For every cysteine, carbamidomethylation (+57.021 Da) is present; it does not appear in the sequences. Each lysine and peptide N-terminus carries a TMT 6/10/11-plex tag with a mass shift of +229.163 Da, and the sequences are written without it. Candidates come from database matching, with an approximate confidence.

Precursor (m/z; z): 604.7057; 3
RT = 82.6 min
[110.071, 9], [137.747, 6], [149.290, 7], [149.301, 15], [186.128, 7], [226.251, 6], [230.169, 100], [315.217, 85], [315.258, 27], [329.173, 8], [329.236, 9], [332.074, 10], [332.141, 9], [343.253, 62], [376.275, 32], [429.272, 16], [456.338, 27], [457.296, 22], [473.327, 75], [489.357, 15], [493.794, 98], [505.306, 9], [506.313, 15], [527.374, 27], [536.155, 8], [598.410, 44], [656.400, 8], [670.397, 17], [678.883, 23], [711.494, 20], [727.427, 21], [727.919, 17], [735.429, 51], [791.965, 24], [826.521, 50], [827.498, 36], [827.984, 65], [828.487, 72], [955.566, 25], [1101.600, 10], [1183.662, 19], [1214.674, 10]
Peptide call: LLAAIDEIDRPK
Probability correct: 0.99
Other contenders: none
Calculated monoisotopic mass: 1811.0922 Da | Precursor mass error: +1.7 ppm | Share of listed intensity explained: 67% | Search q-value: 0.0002 | Organism: Mus musculus
Assignments:
[110.071, 9] (?), [137.747, 6] (?), [149.290, 7] (?), [149.301, 15] (?), [186.128, 7] (?), [226.251, 6] (?), [230.169, 100] (cleaved tag), [315.217, 85] (y3(2+)), [315.258, 27] (a1), [329.173, 8] (?), [329.236, 9] (?), [332.074, 10] (?), [332.141, 9] (?), [343.253, 62] (b1), [376.275, 32] (y1), [429.272, 16] (y5(2+)), [456.338, 27] (b2), [457.296, 22] (?), [473.327, 75] (y2), [489.357, 15] (?), [493.794, 98] (y6(2+)), [505.306, 9] (?), [506.313, 15] (?), [527.374, 27] (b3), [536.155, 8] (?), [598.410, 44] (b4), [656.400, 8] (?), [670.397, 17] (b10(2+)), [678.883, 23] (y10(2+)), [711.494, 20] (b5), [727.427, 21] (y4-NH3), [727.919, 17] (?), [735.429, 51] (y11(2+)), [791.965, 24] (?), [826.521, 50] (b6), [827.498, 36] (?), [827.984, 65] (?), [828.487, 72] (?), [955.566, 25] (b7), [1101.600, 10] (y7), [1183.662, 19] (?), [1214.674, 10] (?)

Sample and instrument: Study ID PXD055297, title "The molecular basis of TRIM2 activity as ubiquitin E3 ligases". Organisms in this study: Homo sapiens and Mus musculus. Recorded for this sample: method: TMT isobaric labelling, high pH reversed-phase fractionation, nanoLC-MS/MS DDA; fraction: fraction 3. Proteins were proteolysed with trypsin. Method used for fragmentation: HCD.